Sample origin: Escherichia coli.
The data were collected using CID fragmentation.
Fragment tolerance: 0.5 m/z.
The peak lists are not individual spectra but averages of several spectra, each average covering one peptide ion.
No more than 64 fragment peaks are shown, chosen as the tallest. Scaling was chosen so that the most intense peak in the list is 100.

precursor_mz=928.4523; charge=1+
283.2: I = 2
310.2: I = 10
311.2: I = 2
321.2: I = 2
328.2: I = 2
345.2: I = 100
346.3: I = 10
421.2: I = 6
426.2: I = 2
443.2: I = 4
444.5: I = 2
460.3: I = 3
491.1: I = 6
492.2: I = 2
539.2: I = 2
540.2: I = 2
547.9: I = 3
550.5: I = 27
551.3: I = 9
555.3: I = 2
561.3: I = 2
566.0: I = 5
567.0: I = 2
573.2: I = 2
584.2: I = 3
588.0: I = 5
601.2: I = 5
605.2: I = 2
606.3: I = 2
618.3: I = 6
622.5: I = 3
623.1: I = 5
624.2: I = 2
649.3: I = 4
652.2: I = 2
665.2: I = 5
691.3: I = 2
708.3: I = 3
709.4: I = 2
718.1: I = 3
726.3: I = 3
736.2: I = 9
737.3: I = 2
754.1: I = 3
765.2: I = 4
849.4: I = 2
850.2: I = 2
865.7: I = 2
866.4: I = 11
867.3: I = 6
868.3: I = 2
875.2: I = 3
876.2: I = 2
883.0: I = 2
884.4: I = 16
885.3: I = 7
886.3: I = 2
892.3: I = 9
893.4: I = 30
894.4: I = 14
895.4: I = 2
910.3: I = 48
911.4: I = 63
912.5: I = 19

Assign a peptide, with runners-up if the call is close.
YFGTDGIR
Match confidence: very strong, 99%

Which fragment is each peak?
345.2 -> y3 | 736.2 -> b7-H2O | 737.3 -> b7-H2O 13C | 910.3 -> prec-H2O | 911.4 -> prec-NH3